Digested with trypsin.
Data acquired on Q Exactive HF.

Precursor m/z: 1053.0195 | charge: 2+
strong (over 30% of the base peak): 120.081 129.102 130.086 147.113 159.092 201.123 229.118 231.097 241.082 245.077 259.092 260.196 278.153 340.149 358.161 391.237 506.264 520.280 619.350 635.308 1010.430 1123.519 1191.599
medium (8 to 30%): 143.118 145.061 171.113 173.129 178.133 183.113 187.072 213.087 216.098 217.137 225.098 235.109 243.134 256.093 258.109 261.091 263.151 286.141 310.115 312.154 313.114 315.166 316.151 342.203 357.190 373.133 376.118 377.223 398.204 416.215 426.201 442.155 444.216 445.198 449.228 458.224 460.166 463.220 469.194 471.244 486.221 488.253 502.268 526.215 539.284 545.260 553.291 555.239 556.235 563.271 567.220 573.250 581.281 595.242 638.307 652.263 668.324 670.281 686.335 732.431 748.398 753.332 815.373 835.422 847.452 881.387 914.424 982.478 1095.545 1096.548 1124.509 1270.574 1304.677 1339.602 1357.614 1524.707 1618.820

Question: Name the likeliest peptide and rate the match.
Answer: EEVEGSGILSQEDIIEVMK [99%]

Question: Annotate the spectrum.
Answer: 129.102 [y1-H2O], 130.086 [y1-NH3], 147.113 [y1], 231.097 [a2], 241.082 [b2-H2O], 259.092 [b2], 278.153 [y2], 286.141 [int. VEG], 315.166 [int. GSGI], 340.149 [b3-H2O], 342.203 [int. DII], 358.161 [b3], 373.133 [int. QED], 377.223 [y3], 458.224 [int. LSQE], 460.166 [int. SQED], 469.194 [b4-H2O], 471.244 [int. EDII], 486.221 [int. QEDI], 488.253 [y4-H2O], 506.264 [y4], 526.215 [b5-H2O], 619.350 [y5], 732.431 [y6], 847.452 [y7], 1191.599 [y10], 1304.677 [y11], 1618.820 [y15]

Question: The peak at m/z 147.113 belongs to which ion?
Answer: Peak at m/z 147.113, assigned y1: the last residue (K), charge 1+.

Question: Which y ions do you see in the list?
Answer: y1, y2, y3, y4, y5, y6, y7, y10, y11 and y15.